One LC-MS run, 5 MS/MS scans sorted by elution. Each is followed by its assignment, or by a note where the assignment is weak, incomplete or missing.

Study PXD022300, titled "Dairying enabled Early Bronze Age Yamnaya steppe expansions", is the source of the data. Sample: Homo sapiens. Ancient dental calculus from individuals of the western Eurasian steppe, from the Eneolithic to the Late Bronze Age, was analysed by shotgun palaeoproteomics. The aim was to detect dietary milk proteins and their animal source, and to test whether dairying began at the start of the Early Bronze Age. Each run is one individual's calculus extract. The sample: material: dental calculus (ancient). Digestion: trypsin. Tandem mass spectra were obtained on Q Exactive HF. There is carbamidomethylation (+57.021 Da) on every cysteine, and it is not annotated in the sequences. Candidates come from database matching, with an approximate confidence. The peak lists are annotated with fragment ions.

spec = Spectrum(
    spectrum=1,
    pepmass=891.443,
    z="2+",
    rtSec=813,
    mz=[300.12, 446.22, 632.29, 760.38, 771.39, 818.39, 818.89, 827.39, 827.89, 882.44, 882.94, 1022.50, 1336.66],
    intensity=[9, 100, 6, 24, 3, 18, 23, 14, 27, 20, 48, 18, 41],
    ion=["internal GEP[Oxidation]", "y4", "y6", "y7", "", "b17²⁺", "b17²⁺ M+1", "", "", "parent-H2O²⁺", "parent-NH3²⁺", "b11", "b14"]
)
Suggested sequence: GPSGPQGIRGDKGEP[Oxidation]GEK (uncertain, 40%)

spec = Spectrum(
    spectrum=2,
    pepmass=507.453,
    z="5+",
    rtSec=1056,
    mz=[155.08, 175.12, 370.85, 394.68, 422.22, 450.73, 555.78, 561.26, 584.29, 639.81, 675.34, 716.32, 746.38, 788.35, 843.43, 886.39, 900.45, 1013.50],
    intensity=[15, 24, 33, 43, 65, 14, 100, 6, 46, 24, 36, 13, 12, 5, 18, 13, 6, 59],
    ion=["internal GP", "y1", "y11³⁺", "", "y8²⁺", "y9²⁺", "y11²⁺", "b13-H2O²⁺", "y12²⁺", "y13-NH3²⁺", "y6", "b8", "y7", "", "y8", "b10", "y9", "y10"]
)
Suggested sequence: GDTGAKGEP[Oxidation]GPVGVQGPP[Oxidation]GPAGEEGKR (uncertain, 40%)

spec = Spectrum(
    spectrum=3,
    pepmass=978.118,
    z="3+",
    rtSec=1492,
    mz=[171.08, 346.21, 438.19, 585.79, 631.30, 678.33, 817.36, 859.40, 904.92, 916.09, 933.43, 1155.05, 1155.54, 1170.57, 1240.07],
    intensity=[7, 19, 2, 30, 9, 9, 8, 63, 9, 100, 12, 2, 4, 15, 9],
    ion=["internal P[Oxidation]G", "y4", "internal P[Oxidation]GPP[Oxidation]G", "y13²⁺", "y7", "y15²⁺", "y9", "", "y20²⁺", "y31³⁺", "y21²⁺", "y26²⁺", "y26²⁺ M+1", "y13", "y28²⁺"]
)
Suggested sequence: GEP[Oxidation]GPP[Oxidation]GPAGFAGPP[Oxidation]GADGQPGAKGEP[Oxidation]GDAGAK (outside chance, 30%)

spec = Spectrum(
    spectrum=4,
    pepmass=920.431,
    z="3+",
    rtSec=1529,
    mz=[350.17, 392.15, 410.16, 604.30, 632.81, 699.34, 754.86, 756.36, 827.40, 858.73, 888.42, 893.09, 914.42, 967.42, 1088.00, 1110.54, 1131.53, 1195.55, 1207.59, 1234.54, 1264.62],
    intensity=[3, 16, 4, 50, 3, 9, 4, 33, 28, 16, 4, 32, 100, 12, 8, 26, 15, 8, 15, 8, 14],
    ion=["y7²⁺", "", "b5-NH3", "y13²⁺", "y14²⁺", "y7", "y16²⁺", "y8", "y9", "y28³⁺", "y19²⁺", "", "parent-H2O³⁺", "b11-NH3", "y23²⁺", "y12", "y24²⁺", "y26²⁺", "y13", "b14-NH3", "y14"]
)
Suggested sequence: QGPSGASGERGPP[Oxidation]GP[Oxidation]MGPP[Oxidation]GLAGPPGESGR (outside chance, 25%); alternatively QGPSGASGERGPP[Oxidation]GPM[Oxidation]GPP[Oxidation]GLAGPPGESGR (outside chance, 10%)
Positional isomers that this scan does not fully resolve.

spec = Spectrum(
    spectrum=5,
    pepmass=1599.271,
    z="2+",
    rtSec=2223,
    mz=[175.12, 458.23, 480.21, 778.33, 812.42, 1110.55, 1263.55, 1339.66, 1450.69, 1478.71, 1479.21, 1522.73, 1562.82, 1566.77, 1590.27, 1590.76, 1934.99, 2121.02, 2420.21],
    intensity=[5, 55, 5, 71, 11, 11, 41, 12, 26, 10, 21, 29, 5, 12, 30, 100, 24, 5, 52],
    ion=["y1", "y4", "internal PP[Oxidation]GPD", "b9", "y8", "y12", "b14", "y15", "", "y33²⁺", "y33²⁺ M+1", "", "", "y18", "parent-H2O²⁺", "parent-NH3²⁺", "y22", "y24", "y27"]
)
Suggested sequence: GPSGPP[Oxidation]GPDGNKGEP[Oxidation]GVVGAVGTAGPSGPSGLPGER (outside chance, 35%)